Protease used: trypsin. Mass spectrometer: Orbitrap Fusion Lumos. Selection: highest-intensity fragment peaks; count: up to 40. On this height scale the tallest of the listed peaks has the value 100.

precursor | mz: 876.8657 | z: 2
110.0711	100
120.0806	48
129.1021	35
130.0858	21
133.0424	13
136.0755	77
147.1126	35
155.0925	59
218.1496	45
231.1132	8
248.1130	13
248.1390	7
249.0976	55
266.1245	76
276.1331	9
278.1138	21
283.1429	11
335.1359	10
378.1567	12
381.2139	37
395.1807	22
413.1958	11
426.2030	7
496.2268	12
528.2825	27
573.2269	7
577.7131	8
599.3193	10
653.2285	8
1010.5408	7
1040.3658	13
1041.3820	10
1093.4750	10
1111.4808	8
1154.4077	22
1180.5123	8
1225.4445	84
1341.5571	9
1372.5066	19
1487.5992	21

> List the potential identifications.
HQFC[+57.0215]SGC[+57.0215]YNAFYAK
Assignment confidence: very high

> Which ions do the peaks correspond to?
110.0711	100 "H immonium"
120.0806	48 "F immonium"
129.1021	35 "y(1)-H2O"
130.0858	21 "y(1)-NH3"
133.0424	13 "C(cam) immonium"
136.0755	77 "Y immonium"
147.1126	35 "y(1)"
155.0925	59 "n/a"
218.1496	45 "y(2)"
231.1132	8 "n/a"
248.1130	13 "b(2)-H2O"
248.1390	7 "int. QF-CO"
249.0976	55 "b(2)-NH3"
266.1245	76 "b(2)"
276.1331	9 "int. QF"
278.1138	21 "int. YN"
283.1429	11 "n/a"
335.1359	10 "n/a"
378.1567	12 "n/a"
381.2139	37 "y(3)"
395.1807	22 "b(3)-H2O"
413.1958	11 "b(3)"
426.2030	7 "n/a"
496.2268	12 "n/a"
528.2825	27 "y(4)"
573.2269	7 "b(4)"
577.7131	8 "b(9)++"
599.3193	10 "y(5)"
653.2285	8 "n/a"
1010.5408	7 "n/a"
1040.3658	13 "b(8)"
1041.3820	10 "n/a"
1093.4750	10 "y(9)"
1111.4808	8 "n/a"
1154.4077	22 "b(9)"
1180.5123	8 "y(10)"
1225.4445	84 "b(10)"
1341.5571	9 "n/a"
1372.5066	19 "b(11)"
1487.5992	21 "y(12)"

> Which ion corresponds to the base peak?
Ion: H immonium. m/z: 110.0711. Corresponds to the immonium ion of histidine.

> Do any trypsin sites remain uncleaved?
It has none.

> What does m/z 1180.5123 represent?
The identity of the m/z 1180.5123 peak is y(10): the last 10 residues (SGCYNAFYAK), charge 1+.

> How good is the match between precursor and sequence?
The error is -0.9 ppm, given a calculated m/z of 876.8665.